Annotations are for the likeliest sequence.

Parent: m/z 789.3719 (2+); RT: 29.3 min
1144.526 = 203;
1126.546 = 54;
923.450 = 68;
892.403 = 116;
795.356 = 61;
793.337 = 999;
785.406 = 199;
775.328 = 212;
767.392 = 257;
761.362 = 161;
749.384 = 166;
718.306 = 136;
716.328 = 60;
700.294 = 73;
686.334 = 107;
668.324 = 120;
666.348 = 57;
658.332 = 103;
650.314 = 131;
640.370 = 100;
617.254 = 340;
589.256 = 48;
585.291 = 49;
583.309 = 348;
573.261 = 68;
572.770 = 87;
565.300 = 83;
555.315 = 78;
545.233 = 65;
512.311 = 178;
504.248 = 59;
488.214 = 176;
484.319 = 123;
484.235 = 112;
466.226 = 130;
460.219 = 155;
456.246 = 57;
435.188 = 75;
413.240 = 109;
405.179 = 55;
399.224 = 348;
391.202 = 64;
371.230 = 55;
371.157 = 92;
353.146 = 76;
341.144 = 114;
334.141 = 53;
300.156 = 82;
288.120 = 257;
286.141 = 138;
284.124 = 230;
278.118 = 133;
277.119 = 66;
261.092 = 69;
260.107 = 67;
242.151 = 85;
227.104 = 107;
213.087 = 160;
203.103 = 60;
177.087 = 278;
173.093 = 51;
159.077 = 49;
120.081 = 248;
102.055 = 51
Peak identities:
| m/z | ion |
|---|---|
| 177.087 | y2 |
| 793.337 | y8 |
| 892.403 | y9 |
| 203.103 | b2 |
| 300.156 | b3 |
| 573.261 | b6 |
| 686.334 | b7 |
| 785.406 | b8 |
| 159.077 | y2-H2O |
| 288.120 | y3-H2O |
| 435.188 | y4-H2O |
| 775.328 | y8-H2O |
| 668.324 | b7-H2O |
| 767.392 | b8-H2O |
| 284.124 | int. PEG |
| 334.141 | int. GFE |
| 341.144 | int. PDAG |
| 371.157 | int. PEGS |
| 405.179 | int. AGFE |
| 488.214 | int. PDAGF |
| 583.309 | int. PEGSIV |
| 617.254 | int. PDAGFE |
| 102.055 | imm. E |
| 120.081 | imm. F |
Putative peptide: TTPEGSIVPDAGFETG (90%)
Formula: C68H104N16O27; Backbone bonds with an ion: 6 of 15; Peptide ends: one end was not made by the enzyme; Order not fixed by the main ion series: E4-S6, P9-E14, T15-G16

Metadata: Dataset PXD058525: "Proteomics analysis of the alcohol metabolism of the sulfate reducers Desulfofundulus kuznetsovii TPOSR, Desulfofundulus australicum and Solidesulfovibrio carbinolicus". The sample: organism: Desulfofundulus kuznetsovii; strain: TPOSR; material: cells; genotype: wild type; treatment: electron donor: lactate (control); dose: 20 mM; time: mid-exponential phase; setting: 55 °C. Enzyme used for proteolysis: trypsin. Mass spectrometer: Orbitrap Exploris 480. Fragmentation method: HCD.